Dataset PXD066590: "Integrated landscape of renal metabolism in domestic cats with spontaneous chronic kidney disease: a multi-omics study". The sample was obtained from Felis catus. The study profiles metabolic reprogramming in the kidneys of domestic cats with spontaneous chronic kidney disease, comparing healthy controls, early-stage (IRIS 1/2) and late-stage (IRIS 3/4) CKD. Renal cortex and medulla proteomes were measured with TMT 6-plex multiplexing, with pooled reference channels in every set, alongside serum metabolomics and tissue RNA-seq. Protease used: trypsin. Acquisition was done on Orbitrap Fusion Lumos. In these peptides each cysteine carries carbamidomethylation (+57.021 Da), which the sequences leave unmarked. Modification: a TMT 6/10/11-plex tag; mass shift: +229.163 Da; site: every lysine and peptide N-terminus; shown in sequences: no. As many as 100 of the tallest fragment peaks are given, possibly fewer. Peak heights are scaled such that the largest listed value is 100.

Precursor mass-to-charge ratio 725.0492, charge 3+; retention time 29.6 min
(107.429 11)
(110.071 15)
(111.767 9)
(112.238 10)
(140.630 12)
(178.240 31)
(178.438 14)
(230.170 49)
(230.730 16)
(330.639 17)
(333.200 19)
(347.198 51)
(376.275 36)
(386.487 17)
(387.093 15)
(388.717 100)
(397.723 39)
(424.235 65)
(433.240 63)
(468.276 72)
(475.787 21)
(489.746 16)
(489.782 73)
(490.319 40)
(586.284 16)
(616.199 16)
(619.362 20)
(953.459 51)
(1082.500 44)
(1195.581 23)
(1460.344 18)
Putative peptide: THPQTALLESSCENK
Estimated confidence: 0.99
Mods: only the fixed ones; Molecular formula: C86[13C]8H155N23[15N]2O31S; Theoretical neutral mass: 2172.1251 Da; Mass error: +0.3 ppm; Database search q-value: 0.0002; Protein: VWFA domain-containing protein (MATN2, A0ABI7ZMB3); Location: 41-55; Species: Felis catus; Measured neutral mass: 2172.126 Da
Labelled peaks: 110.071 is immonium H | 230.170 is tag ion | 347.198 is b4++ | 376.275 is y1 | 388.717 is b5-H2O++ | 397.723 is b5++ | 424.235 is b6-H2O++ | 433.240 is b6++ | 468.276 is b2 | 489.782 is b7++ | 490.319 is y2 | 619.362 is y3 | 953.459 is y6 | 1082.500 is y7 | 1195.581 is y8